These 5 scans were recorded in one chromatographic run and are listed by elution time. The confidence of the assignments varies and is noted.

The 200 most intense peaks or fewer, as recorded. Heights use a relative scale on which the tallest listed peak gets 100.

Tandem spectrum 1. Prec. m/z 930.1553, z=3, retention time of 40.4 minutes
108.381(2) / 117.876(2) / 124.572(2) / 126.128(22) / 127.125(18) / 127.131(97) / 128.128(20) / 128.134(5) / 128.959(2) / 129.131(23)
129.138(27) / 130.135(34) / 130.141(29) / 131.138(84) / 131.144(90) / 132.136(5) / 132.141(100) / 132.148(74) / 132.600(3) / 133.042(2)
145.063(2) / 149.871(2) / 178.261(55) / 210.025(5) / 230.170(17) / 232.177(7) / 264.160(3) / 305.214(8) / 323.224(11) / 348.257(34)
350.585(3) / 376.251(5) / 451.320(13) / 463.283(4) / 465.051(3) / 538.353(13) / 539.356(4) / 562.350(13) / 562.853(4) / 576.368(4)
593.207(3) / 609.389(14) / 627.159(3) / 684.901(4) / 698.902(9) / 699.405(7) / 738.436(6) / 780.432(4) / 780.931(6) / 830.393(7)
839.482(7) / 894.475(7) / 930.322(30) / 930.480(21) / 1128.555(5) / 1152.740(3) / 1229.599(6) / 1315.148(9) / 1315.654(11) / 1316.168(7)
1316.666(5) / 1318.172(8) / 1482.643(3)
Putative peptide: [+304.2071]-ASLK[+304.2071]DSGEYTC[+57.0215]ETEASK[+304.2071]
ID confidence: 0.99
Error: +0.8 ppm
Fragment matches:
126.13  reporter
127.13  reporter
127.13  reporter
128.13  reporter
128.13  reporter
129.13  reporter
129.14  reporter
130.14  reporter
130.14  reporter
131.14  reporter
131.14  reporter
132.14  reporter
132.14  reporter
132.15  reporter
133.04  Imm-C(cam)
305.21  cleaved tag
348.26  a_1
376.25  b_1
451.32  y_1
463.28  b_2
538.35  y_2
539.36  y_2 isotope
562.35  b_5++
562.85  b_5++ isotope
576.37  b_3
609.39  y_3
698.90  b_8++
699.41  b_8++ isotope
738.44  y_4
780.43  b_9++
780.93  b_9++ isotope
839.48  y_5
1128.56  y_7
1229.60  y_8

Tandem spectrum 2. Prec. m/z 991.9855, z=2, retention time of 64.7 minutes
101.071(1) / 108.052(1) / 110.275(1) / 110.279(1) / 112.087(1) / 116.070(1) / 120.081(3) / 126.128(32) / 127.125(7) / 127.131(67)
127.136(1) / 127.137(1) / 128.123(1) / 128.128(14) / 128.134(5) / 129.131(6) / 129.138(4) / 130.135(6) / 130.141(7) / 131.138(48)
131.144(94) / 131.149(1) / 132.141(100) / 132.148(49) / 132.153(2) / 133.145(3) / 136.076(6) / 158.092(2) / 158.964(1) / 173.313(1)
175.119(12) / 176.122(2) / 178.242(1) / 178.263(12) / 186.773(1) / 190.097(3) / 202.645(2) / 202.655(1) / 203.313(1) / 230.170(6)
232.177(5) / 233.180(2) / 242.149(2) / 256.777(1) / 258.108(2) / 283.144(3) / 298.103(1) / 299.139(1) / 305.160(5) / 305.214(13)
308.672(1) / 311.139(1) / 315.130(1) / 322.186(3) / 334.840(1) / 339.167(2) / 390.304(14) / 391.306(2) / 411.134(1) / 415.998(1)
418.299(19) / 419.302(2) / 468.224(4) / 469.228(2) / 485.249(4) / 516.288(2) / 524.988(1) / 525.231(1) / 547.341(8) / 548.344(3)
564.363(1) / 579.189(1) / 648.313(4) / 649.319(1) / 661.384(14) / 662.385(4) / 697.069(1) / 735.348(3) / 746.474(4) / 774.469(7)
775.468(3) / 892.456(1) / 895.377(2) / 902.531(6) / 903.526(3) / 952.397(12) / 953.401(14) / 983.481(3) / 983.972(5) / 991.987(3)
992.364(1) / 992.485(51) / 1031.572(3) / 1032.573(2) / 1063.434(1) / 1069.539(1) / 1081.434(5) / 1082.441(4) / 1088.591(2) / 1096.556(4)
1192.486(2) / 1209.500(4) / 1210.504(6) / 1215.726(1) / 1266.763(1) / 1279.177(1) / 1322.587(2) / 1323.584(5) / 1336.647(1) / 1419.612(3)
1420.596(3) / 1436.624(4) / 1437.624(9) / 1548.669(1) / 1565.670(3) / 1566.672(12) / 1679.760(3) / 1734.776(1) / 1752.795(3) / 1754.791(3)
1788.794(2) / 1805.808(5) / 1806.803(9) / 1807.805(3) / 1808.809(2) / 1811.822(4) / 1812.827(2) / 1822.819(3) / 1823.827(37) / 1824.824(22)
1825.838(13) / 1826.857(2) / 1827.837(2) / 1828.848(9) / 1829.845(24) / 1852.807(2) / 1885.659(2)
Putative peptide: [+304.2071]-IENLQEGC[+57.0215]SYYFR
ID confidence: 0.99
Error: +1.8 ppm
Fragment matches:
101.07  Imm-Q
112.09  Imm-R-NH3
120.08  Imm-F
126.13  reporter
127.13  reporter
127.13  reporter
127.14  reporter
127.14  reporter
128.12  reporter
128.13  reporter
128.13  reporter
129.13  reporter
129.14  reporter
130.14  reporter
130.14  reporter
131.14  reporter
131.14  reporter
131.15  reporter
132.14  reporter
132.15  reporter
132.15  reporter
133.15  reporter
136.08  Imm-Y
158.09  y_1-NH3
175.12  y_1
176.12  y_1 isotope
305.16  y_2-NH3
305.21  cleaved tag
315.13  int QEG
322.19  y_2
390.30  a_1
391.31  a_1 isotope
411.13  int C[+57.0215]SY
418.30  b_1
419.30  b_1 isotope
468.22  y_3-NH3
469.23  y_3-NH3 isotope
485.25  y_3
547.34  b_2
548.34  b_2 isotope
648.31  y_4
649.32  y_4 isotope
661.38  b_3
662.39  b_3 isotope
735.35  y_5
746.47  a_4
774.47  b_4
775.47  b_4 isotope
895.38  y_6
902.53  b_5
952.40  y_7
953.40  y_7 isotope
991.99  precursor++
1031.57  b_6
1032.57  b_6 isotope
1063.43  y_8-H2O
1081.43  y_8
1082.44  y_8 isotope
1088.59  b_7
1209.50  y_9
1210.50  y_9 isotope
1322.59  y_10
1419.61  y_11-NH3
1436.62  y_11
1565.67  y_12

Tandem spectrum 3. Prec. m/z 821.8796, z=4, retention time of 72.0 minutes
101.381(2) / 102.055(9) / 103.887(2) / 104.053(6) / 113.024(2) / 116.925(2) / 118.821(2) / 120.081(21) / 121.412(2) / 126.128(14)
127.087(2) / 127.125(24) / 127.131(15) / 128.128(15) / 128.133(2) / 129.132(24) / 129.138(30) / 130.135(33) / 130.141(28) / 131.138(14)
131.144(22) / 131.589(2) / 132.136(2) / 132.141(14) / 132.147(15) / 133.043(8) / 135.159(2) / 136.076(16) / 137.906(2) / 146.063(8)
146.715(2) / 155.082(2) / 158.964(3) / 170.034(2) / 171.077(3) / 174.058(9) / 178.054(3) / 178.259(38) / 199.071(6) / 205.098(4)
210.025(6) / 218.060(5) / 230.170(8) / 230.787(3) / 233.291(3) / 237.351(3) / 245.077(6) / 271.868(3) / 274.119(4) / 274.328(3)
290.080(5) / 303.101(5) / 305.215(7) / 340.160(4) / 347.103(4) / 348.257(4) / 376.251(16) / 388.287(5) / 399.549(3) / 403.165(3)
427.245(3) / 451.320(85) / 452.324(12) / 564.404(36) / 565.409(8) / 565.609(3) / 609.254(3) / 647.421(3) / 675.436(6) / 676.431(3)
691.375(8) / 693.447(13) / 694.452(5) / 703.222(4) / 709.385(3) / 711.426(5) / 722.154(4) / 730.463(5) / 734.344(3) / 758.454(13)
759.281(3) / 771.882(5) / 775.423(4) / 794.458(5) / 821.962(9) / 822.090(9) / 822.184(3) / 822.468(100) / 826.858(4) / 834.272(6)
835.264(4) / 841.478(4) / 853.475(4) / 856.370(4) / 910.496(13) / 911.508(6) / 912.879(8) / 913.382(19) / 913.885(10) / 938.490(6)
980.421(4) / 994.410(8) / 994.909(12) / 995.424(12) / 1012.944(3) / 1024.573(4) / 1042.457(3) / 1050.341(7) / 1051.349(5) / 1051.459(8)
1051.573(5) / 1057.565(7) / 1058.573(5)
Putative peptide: [+42.0106]-MEDSM[+15.9949]DM[+15.9949]NMSPLRPQNYLFGC[+57.0215]ELK[+304.2071]
ID confidence: 0.30
Competing matches: [+42.0106]-MEDSM[+15.9949]DMNM[+15.9949]SPLRPQNYLFGC[+57.0215]ELK[+304.2071] 0.30; [+42.0106]-MEDSMDM[+15.9949]NM[+15.9949]SPLRPQNYLFGC[+57.0215]ELK[+304.2071] 0.25; something else 0.15
Fragment matches, assuming the first:
102.06  Imm-E
104.05  Imm-M
120.08  Imm-F
126.13  reporter
127.13  reporter
127.13  reporter
128.13  reporter
128.13  reporter
129.13  reporter
129.14  reporter
130.14  reporter
130.14  reporter
131.14  reporter
131.14  reporter
132.14  reporter
132.14  reporter
132.15  reporter
133.04  Imm-C(cam)
135.16  reporter
136.08  Imm-Y
146.06  a_1
174.06  b_1
303.10  b_2
305.22  cleaved tag
340.16  int PQN
347.10  int GC[+57.0215]E
403.17  int C[+57.0215]EL
427.25  y_4++
451.32  y_1
452.32  y_1 isotope
564.40  y_2
565.41  y_2 isotope
675.44  y_3-H2O
693.45  y_3
694.45  y_3 isotope
703.22  b_6-CH4SO
709.39  y_15+++
853.48  y_4
910.50  y_5
1057.57  y_6
1058.57  y_6 isotope

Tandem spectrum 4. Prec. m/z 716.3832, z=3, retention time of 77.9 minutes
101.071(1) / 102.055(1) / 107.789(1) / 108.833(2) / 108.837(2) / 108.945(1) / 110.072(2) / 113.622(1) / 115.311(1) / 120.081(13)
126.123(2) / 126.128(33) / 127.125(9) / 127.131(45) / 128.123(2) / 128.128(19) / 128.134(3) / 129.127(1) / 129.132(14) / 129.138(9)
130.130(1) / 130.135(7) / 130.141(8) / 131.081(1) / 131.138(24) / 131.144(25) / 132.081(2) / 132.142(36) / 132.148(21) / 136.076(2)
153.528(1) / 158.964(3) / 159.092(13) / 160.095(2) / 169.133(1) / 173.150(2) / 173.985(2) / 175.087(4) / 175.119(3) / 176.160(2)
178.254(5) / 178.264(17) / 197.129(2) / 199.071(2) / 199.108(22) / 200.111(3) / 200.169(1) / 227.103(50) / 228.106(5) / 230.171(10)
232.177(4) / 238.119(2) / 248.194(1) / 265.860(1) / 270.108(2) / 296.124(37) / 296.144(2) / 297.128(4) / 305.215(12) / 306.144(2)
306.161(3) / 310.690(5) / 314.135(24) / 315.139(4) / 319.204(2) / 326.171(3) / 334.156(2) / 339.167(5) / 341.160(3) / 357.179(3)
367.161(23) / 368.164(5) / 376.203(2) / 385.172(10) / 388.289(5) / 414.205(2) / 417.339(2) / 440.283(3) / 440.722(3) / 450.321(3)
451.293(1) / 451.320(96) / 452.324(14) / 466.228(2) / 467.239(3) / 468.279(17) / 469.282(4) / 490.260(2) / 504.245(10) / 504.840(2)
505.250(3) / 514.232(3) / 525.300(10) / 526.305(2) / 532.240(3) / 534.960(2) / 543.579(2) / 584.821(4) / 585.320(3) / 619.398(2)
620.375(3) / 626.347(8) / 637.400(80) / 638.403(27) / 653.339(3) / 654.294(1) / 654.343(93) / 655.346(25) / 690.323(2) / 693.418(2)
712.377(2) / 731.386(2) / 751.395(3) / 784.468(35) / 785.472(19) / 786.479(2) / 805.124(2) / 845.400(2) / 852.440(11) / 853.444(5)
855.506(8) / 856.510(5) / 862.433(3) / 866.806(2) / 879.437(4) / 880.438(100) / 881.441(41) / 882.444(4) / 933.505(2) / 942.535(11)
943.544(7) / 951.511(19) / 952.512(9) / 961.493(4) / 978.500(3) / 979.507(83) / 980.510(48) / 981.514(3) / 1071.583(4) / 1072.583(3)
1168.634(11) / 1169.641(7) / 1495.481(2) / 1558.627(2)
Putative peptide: [+304.2071]-YGEPEVPESAFWK[+304.2071]
ID confidence: 0.99
Error: +2.1 ppm
Fragment matches:
102.06  Imm-E
120.08  Imm-F
126.12  reporter
126.13  reporter
127.13  reporter
127.13  reporter
128.12  reporter
128.13  reporter
128.13  reporter
129.13  reporter
129.13  reporter
129.14  reporter
130.13  reporter
130.14  reporter
130.14  reporter
131.14  reporter
131.14  reporter
132.14  reporter
132.15  reporter
136.08  Imm-Y
159.09  Imm-W
160.10  Imm-W isotope
169.13  int VP-CO
197.13  int VP
199.11  int EP-CO
200.11  int EP-CO isotope
227.10  int EP
228.11  int EP isotope
296.12  int PES-H2O
297.13  int PES-H2O isotope
305.22  cleaved tag
306.14  int SAF
306.16  int FW-CO
310.69  y_2-NH3++
314.14  int PES
315.14  int PES isotope
319.20  y_2++
326.17  int PEV
334.16  int FW
385.17  int PESA
440.28  a_1
451.32  y_1
452.32  y_1 isotope
468.28  b_1
469.28  b_1 isotope
525.30  b_2
526.31  b_2 isotope
532.24  int PESAF
584.82  y_7++
585.32  y_7++ isotope
620.38  y_2-NH3
626.35  a_3
637.40  y_2
638.40  y_2 isotope
654.34  b_3
655.35  b_3 isotope
751.40  b_4
784.47  y_3
785.47  y_3 isotope
786.48  y_3 2nd isotope
852.44  a_5
853.44  a_5 isotope
855.51  y_4
856.51  y_4 isotope
862.43  b_5-H2O
880.44  b_5
881.44  b_5 isotope
882.44  b_5 2nd isotope
942.54  y_5
943.54  y_5 isotope
951.51  a_6
952.51  a_6 isotope
961.49  b_6-H2O
979.51  b_6
980.51  b_6 isotope
981.51  b_6 2nd isotope
1071.58  y_6
1072.58  y_6 isotope
1168.63  y_7
1169.64  y_7 isotope

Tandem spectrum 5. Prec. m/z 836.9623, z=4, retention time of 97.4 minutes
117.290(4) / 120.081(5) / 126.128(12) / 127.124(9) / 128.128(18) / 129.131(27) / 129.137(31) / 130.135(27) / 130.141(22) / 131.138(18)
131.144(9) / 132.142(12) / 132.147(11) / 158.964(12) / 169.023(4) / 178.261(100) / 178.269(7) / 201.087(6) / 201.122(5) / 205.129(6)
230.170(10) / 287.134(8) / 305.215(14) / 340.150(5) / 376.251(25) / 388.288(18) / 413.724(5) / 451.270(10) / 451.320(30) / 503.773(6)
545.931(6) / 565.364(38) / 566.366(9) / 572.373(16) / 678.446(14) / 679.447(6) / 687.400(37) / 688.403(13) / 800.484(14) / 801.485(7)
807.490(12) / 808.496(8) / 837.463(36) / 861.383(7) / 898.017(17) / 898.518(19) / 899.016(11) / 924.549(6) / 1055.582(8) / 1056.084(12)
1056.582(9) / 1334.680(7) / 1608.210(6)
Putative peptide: [+304.2071]-APVDITGQFEK[+304.2071]WEAEEVELNK[+304.2071]
ID confidence: 0.99
Error: +2.4 ppm
Fragment matches:
120.08  Imm-F
126.13  reporter
127.12  reporter
128.13  reporter
129.13  reporter
129.14  reporter
130.14  reporter
130.14  reporter
131.14  reporter
131.14  reporter
132.14  reporter
132.15  reporter
201.09  int EA
287.13  int TGQ
305.22  cleaved tag
376.25  b_1
451.32  y_1
565.36  y_2
566.37  y_2 isotope
572.37  b_3
678.45  y_3
679.45  y_3 isotope
687.40  b_4
688.40  b_4 isotope
800.48  b_5
801.49  b_5 isotope
807.49  y_4
808.50  y_4 isotope
898.02  b_11++
898.52  b_11++ isotope
899.02  b_11++ 2nd isotope
1055.58  b_13++
1056.08  b_13++ isotope
1056.58  b_13++ 2nd isotope

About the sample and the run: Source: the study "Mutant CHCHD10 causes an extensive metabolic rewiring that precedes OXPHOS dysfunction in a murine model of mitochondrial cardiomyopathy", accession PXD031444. Biological source: Mus musculus. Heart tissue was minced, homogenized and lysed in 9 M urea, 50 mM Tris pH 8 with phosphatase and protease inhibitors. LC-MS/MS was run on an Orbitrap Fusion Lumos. Recorded for this sample: material: heart. The proteins had been digested by trypsin. Acquisition details: instrument Orbitrap Fusion Lumos, fragmentation HCD.